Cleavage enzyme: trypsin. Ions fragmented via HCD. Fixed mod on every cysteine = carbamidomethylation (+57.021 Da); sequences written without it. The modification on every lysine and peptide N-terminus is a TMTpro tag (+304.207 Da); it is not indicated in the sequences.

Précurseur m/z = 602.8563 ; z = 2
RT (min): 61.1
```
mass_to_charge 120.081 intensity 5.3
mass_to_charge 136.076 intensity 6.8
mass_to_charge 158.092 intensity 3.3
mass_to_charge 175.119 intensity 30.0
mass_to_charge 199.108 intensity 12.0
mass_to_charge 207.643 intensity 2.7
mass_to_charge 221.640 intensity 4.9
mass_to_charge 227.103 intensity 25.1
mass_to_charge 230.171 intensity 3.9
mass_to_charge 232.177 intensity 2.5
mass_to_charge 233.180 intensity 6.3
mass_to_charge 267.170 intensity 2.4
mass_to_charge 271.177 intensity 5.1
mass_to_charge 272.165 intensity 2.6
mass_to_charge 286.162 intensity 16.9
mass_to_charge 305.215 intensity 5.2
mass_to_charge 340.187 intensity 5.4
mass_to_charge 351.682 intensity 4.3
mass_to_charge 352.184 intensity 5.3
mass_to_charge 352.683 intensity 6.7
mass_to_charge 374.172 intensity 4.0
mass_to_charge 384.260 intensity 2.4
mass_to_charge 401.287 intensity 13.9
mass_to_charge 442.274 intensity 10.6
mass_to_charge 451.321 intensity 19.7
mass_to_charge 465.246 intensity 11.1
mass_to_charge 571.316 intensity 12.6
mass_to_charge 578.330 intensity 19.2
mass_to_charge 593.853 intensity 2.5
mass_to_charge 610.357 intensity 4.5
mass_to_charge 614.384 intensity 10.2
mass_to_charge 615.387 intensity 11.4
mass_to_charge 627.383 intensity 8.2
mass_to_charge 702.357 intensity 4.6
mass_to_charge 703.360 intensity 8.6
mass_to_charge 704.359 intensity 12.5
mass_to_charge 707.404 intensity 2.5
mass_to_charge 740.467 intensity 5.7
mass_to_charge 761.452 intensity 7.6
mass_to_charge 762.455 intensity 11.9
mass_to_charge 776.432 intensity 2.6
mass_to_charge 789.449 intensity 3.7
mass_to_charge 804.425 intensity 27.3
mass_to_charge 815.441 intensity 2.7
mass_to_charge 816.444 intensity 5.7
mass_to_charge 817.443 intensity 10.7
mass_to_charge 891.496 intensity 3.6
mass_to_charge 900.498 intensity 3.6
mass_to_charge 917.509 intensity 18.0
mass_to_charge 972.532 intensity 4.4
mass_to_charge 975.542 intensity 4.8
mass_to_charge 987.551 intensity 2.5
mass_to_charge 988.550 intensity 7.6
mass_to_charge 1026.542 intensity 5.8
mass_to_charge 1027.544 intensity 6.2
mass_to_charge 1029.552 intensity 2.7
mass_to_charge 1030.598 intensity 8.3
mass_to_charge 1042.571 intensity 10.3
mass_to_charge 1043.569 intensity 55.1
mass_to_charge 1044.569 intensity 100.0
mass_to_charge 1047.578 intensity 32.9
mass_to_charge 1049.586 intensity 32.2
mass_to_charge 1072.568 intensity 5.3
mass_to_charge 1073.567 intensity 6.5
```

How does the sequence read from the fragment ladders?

The precursor has m/z 602.8563 and charge 2+, which gives a neutral mass of 1203.698 Da.

Reading from the C-terminal end, the y series starts at water plus a proton (19.018):
y1 175.119: +156.101 = R
y3 401.287: +226.168 = a mass that would fit L/I + L/I
y5 627.383: +226.096 = a gap that fits E + P (order open)
y6 740.467: +113.084 = L/I
Remaining mass between the last y ion and MH+: 464.24 = C(+57.02) with the terminal +304.21

b series, read from the N-terminus, beginning at a proton (1.007):
b1 465.246: +464.239 = C(+57.02) with the terminal +304.21
b2 578.330: +113.084 = L/I
b4 804.425: +226.095 = a gap that fits E + P (order open)
b5 917.509: +113.084 = L/I
b6 1030.598: +113.089 = L/I
From the last b ion to the whole peptide (MH+ - H2O): 156.10 = R

These steps get as far as CL<226.095>LLR, leaving the gaps open. L = Leu or Ile.

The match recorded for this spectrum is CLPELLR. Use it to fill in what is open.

226.095: PE, 226.095 by calculation
Total: 1203.697 Da calculated, 1203.698 Da from the precursor.

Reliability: 95%
Fragment ions:
175.119: y(1)
804.425: b(4)
578.330: b(2)
917.509: b(5)
401.287: y(3)
465.246: b(1)
1030.598: b(6)
627.383: y(5)
740.467: y(6)
340.187: int LPE
305.215: tag ion
271.177: y(2)-NH3
610.357: y(5)-NH3
158.092: y(1)-NH3
776.432: a(4)
593.853: precursor-H2O++
384.260: y(3)-NH3